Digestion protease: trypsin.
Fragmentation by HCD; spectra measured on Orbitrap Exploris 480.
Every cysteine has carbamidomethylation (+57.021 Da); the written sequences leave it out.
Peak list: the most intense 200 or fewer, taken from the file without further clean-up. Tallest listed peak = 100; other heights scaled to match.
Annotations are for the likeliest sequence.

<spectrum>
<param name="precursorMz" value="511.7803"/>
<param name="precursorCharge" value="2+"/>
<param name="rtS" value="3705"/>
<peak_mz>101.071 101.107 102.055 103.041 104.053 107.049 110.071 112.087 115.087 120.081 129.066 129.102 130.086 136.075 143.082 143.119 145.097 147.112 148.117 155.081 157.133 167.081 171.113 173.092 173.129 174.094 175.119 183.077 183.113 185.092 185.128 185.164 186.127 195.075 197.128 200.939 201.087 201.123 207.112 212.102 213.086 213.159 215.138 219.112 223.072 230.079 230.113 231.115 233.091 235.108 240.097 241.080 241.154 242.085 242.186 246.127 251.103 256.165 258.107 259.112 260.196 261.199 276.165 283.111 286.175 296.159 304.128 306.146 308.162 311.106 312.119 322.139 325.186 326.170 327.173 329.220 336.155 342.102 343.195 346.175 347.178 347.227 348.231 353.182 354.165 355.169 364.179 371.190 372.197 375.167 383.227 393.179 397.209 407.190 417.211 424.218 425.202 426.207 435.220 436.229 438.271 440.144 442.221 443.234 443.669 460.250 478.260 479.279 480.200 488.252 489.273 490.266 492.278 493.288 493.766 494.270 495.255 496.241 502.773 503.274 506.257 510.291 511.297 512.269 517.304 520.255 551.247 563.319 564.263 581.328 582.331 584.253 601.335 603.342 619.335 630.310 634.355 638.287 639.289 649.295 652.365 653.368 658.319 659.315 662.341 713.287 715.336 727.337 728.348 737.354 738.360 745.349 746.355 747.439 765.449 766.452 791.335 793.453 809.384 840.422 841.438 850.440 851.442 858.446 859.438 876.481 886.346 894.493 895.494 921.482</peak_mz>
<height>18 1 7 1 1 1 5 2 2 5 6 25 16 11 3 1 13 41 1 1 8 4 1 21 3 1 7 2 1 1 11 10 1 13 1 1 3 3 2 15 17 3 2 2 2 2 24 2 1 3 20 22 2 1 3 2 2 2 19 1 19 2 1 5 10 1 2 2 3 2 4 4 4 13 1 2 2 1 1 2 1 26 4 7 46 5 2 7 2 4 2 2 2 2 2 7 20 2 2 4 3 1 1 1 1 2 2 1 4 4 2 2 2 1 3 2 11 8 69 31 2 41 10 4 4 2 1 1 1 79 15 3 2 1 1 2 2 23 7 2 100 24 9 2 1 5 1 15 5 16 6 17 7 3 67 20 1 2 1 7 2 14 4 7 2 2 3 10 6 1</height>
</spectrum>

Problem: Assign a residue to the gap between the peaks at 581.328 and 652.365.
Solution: The gap equals 71.037 and corresponds to alanine (A), which has a residue mass of 71.037.

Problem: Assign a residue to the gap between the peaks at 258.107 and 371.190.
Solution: Gap: 113.083 | Match: leucine or isoleucine (L/I) | Residue mass: 113.084

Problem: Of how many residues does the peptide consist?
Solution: It contains 9 residues.

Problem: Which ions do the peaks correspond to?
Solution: 652.365 [y6], 581.328 [y5], 502.773 [precursor-H2O++], 765.449 [y7], 354.165 [b3-NH3], 147.112 [y1], 503.274 [precursor-H2O++ M+1], 347.227 [y3], 129.102 [y1-H2O], 653.368 [y6 M+1], 230.113 [a2], 241.080 [b2-NH3], 240.097 [b2-H2O], 766.452 [y7 M+1], 425.202 [b4-NH3], 260.196 [y2], 258.107 [b2], 101.071 [a1], 745.349 [b7-H2O], 130.086 [y1-NH3], 582.331 [y5 M+1], 136.075 [imm(Y)], 495.255 [b5-H2O], 185.128 [LA internal], 894.493 [y8], 658.319 [b6-H2O], 496.241 [b5-NH3], 157.133 [LA-CO internal], 371.190 [b3], 424.218 [b4-H2O], 102.055 [imm(E)], 746.355 [b7-H2O M+1], 353.182 [b3-H2O], 895.494 [y8 M+1], 355.169 [b3-NH3 M+1], 322.139 [AYS internal], 348.231 [y3 M+1], 143.082 [AA internal], 242.186 [y2-H2O], 747.439 [y7-H2O], 173.129 [SL-CO internal], 201.123 [SL internal], 235.108 [AY internal], 256.165 [LAA internal], 231.115 [a2 M+1], 251.103 [YS internal], 426.207 [b4-NH3 M+1], 876.481 [y8-H2O], 207.112 [AY-CO internal], 383.227 [y7++], 304.128 [AYS-H2O internal], 634.355 [y6-H2O], 329.220 [y3-H2O], 492.278 [y4-H2O], 115.087 [AA-CO internal], 435.220 [AYSL internal], 261.199 [y2 M+1], 372.197 [b3 M+1], 306.146 [AAY internal], 101.107 [imm(K)], 148.117 [y1 M+1], 259.112 [b2 M+1], 233.091 [YS-H2O internal], 183.113 [SL-H2O internal], 242.085 [b2-NH3 M+1], 343.195 [a3], 563.319 [y5-H2O]

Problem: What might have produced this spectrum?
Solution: QELAAYSLK, 99%

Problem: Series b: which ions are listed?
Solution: b2 and b3.

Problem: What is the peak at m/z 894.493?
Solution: At m/z 894.493: y8, corresponding to the last 8 residues (ELAAYSLK), charge 1+.

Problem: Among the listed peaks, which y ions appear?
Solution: y1, y2, y3, y5, y6, y7 and y8.